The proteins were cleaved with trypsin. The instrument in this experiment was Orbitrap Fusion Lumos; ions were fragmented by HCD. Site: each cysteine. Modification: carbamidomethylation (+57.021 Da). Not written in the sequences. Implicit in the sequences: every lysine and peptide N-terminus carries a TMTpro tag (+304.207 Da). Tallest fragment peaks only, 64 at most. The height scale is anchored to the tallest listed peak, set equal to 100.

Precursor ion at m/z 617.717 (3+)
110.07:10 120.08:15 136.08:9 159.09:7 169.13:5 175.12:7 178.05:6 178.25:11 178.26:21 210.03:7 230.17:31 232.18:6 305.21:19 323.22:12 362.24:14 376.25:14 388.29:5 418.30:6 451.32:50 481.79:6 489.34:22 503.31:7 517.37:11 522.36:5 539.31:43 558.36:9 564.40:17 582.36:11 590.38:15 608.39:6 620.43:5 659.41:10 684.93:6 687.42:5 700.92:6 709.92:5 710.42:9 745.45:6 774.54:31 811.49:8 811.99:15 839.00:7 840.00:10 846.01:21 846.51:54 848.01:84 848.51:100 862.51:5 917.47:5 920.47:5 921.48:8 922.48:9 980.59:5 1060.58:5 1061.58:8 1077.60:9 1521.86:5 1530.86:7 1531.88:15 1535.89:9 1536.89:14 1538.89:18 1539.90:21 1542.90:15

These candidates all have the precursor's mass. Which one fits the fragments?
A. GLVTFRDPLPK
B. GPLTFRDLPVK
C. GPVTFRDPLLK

Best fit: C
Matching the b and y ions to the spectrum gives 4 for A, 4 for B and 11 for C.

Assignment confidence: 0.99
Matched peaks: 451.32 y1 | 564.40 y2 | 774.54 y4 | 745.45 y10(2+) | 362.24 b1 | 558.36 b3 | 659.41 b4 | 481.79 b6(2+) | 1077.60 b7 | 539.31 b7(2+) | 700.92 b10(2+) | 1060.58 b7-NH3 | 120.08 immonium F | 305.21 intact tag